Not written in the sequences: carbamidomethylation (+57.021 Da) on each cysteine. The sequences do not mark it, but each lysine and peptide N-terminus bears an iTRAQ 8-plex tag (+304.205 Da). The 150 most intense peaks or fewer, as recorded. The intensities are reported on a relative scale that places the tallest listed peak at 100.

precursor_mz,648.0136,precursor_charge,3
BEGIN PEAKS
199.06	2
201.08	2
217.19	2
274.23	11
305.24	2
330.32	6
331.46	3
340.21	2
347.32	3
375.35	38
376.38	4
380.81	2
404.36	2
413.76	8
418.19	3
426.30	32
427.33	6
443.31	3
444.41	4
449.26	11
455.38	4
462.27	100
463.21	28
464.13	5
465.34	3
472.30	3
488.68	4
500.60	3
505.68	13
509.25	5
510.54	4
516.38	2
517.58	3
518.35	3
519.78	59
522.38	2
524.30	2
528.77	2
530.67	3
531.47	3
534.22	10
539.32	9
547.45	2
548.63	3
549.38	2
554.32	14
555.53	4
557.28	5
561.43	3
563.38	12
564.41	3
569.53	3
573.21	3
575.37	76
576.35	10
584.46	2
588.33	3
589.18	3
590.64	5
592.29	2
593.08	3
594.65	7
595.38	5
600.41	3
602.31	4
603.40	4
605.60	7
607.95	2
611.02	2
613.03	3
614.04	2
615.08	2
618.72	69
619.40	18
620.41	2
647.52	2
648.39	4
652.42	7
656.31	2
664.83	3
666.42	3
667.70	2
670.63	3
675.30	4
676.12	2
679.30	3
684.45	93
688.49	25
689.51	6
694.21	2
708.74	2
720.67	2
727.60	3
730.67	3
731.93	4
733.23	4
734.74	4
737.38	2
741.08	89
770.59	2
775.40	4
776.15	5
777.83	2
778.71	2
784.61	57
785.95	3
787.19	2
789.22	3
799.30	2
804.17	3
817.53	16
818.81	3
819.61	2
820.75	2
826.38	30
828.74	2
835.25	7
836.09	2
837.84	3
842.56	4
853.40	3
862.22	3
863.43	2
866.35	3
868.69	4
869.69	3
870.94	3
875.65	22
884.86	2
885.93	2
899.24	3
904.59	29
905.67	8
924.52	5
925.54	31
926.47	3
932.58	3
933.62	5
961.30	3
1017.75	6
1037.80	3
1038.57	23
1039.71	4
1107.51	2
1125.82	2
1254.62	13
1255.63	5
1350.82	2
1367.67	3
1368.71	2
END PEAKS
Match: CVDM[Oxidation]VISELISTVR 99%
Modifications: oxidation on M4
Elemental formula: C75[13C]7H144N21[15N]O27S2
Theoretical neutral mass: 1941.0218 Da
Precursor error: -1.5 ppm
Share of listed intensity explained: 66%
Bonds covered: 10 of 13
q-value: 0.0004
Protein: Isoform 5 of Dynamin-1 (Dnm1, P21575-5)
Protein positions: 427-440
Explained peaks:
- 274.23: y2 +VR
- 375.35: y3 +T
- 462.27: y4 +S
- 575.37: y5 +I
- 688.49: y6 +L
- 817.53: y7 +E
- 904.59: y8 +S
- 679.30: b3 +CVD
- 826.38: b4 +M[Oxidation]
- 925.54: b5 +V
- 1038.57: b6 +I
- 519.78: b6++
- 563.38: b7++ +S
- 1254.62: b8 +E
- 1367.67: b9 +L
- 684.45: b9++
- 741.08: b10++ +I
- 784.61: b11++ +S
- 554.32: b7-H2O++
- 618.72: b8-H2O++
- 875.65: b13-H2O++
- 376.38: y3 13C
- 463.21: y4 13C
- 576.35: y5 13C
- 689.51: y6 13C
- 905.67: y8 13C
- 926.47: b5 13C
- 1039.71: b6 13C
- 1255.63: b8 13C
- 1368.71: b9 13C

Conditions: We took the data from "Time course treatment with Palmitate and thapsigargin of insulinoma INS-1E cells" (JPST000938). This sample is of Rattus rattus origin. Sample conditions: material: INS-1E insulinoma cells; strain: INS-1E. For digestion, trypsin was used. Fragment spectra were generated by CID and measured on LTQ Orbitrap Velos. The fragment scans are low resolution (about ±0.5 m/z).